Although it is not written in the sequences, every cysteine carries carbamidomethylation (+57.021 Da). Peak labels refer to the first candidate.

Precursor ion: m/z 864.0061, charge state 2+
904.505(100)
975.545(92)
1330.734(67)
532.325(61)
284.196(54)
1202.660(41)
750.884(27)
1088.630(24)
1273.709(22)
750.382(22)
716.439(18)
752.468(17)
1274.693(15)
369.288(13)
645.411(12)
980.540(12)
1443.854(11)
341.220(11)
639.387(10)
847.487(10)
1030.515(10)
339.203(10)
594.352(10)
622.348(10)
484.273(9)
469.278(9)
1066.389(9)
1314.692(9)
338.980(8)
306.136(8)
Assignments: 532.325 -> y4, 645.411 -> y5, 716.439 -> y6, 847.487 -> y7, 904.505 -> y8, 975.545 -> y9, 1088.630 -> y10, 1273.709 -> y12, 1330.734 -> y13, 284.196 -> b3, 639.387 -> b7, 752.468 -> b8
Peptide candidates: {"VLALGANLAGMALPLFR": "secure"}
Modifications: none
Chemical formula: C80H135N21O19S
Theoretical neutral mass: 1725.9964 Da
Matched intensity: 67%
Cleavages seen: 10 of 16
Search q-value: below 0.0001
Protein match: Isopentenyl-diphosphate delta-isomerase (fni, A0AAE6G325)
Taxon: Myxococcus xanthus
Measured neutral mass: 1725.998 Da

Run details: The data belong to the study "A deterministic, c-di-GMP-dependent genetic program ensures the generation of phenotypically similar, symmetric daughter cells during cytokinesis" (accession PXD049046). This one is from Myxococcus xanthus. Sample details: material: cells; treatment: biotin 100 µM and cephalexin 35 µg/ml; time: 4 h; medium: 1% CTT liquid medium; extract: streptavidin enrichment of biotinylated proteins, on-bead tryptic digest. The digesting enzyme was trypsin. Mass spectrometer: Orbitrap Exploris 480. Fragmentation method: HCD.